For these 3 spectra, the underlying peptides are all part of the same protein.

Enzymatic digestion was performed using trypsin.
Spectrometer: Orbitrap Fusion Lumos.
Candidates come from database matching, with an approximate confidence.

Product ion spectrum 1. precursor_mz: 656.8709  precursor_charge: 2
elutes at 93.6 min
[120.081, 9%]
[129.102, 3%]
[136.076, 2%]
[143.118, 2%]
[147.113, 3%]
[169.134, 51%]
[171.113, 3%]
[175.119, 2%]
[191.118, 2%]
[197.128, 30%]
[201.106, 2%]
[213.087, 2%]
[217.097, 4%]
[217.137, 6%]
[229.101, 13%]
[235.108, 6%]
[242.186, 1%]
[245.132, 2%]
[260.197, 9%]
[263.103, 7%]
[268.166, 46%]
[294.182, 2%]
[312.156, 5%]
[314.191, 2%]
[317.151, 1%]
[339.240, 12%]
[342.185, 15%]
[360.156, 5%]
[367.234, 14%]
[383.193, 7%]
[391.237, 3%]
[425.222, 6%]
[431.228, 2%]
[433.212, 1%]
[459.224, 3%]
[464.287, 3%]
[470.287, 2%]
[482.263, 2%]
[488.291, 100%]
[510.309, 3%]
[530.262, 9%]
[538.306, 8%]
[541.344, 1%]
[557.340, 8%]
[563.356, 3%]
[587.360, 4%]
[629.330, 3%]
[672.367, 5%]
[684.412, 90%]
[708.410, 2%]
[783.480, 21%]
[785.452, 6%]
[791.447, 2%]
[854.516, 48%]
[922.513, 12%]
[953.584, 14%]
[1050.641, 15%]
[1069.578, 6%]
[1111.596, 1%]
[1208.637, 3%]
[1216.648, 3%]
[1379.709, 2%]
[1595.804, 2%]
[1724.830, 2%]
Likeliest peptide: FDPVAVPVPMIK
Posterior probability: 99%
Peak identities: 120.08: F immonium; 129.10: y1-H2O; 143.12: VA-CO internal; 147.11: y1; 169.13: PV-CO internal; 171.11: VA internal; 197.13: PV internal; 201.11: PM-CO internal; 213.09: DP internal; 229.10: PM internal; 235.11: a2; 242.19: y2-H2O; 260.20: y2; 263.10: b2; 268.17: PVA internal; 294.18: PVP internal; 312.16: DPV internal; 342.19: PMI internal; 360.16: b3; 367.23: PVAV internal; 383.19: DPVA internal; 391.24: y3; 425.22: PVPM internal; 431.23: a4; 459.22: b4; 464.29: PVAVP internal; 488.29: y4; 530.26: b5; 538.31: PVPMI internal; 563.36: PVAVPV internal; 587.36: y5; 629.33: b6; 684.41: y6; 783.48: y7; 854.52: y8; 953.58: y9; 1050.64: y10
Probably mixed in: LMESEYFFHLDSPVVR [z=3] - 175.12: y1; 245.13: b2; 557.34: y5; 672.37: y6; 785.45: y7; 922.51: y8; 1069.58: y9; 1216.65: y10; 1379.71: y11; 1724.83: y14

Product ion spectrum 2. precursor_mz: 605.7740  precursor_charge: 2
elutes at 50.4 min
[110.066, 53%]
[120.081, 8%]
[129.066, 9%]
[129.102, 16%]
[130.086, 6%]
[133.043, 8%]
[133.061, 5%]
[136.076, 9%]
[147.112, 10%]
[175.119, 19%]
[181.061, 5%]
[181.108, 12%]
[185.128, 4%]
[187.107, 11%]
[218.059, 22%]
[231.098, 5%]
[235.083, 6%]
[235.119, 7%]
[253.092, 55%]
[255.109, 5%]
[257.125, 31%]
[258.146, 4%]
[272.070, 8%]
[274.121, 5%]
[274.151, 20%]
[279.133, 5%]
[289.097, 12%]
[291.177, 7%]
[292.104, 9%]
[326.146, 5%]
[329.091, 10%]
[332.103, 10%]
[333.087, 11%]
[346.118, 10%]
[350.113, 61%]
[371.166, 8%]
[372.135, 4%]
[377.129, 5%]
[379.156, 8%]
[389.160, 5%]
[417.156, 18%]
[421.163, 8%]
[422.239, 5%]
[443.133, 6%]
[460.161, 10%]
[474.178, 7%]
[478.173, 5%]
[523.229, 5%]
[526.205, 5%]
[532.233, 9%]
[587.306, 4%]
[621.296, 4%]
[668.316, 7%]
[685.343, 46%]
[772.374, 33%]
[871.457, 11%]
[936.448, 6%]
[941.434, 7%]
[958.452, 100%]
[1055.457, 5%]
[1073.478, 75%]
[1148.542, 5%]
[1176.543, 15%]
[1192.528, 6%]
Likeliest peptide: HDWSPHFER
Posterior probability: 99%
Peak identities: 120.08: F immonium; 175.12: y1; 235.08: b2-H2O; 235.12: PH internal; 253.09: b2; 274.12: WS internal; 421.16: b3-H2O; 526.21: b4; 668.32: y5-NH3; 685.34: y5; 772.37: y6; 941.43: y7-NH3; 958.45: y7; 1055.46: y8-H2O; 1073.48: y8

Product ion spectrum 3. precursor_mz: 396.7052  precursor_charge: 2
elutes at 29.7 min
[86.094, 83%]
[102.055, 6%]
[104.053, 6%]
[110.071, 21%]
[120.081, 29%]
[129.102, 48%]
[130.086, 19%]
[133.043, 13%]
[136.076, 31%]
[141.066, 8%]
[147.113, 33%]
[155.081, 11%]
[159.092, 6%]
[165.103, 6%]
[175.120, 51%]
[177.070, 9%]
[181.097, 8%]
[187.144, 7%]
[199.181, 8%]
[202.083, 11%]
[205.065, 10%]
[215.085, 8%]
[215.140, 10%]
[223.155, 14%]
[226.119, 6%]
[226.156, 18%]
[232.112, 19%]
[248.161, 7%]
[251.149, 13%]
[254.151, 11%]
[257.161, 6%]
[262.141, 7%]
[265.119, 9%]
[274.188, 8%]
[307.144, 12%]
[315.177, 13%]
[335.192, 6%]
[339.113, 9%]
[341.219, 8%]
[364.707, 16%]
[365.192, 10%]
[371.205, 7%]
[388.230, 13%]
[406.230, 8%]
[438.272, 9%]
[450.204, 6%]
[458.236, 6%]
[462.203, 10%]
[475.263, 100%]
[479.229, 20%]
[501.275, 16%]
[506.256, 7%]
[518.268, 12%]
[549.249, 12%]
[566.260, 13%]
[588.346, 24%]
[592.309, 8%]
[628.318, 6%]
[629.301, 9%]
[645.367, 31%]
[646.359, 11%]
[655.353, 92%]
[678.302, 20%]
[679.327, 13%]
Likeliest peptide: M(+15.99)GLSNVR
Posterior probability: 99%
Peak identities: 86.09: L/I immonium; 104.05: M immonium; 141.07: b2-CH4SO; 175.12: y1; 177.07: a2; 205.07: b2; 254.15: b3-CH4SO; 257.16: y2-NH3; 274.19: y2; 364.71: p-CH4SO 2+; 371.21: y3-NH3; 388.23: y3; 458.24: y4-NH3; 475.26: y4; 588.35: y5; 645.37: y6

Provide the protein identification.
Uncharacterized protein (g.23314, A0A1B6GYN9, Cuerna arida).

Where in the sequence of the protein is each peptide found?
HDWSPHFER (51-59), FDPVAVPVPMIK (126-137), MGLSNVR (192-198).

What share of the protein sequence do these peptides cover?
28 of 219 residues; coverage 13%.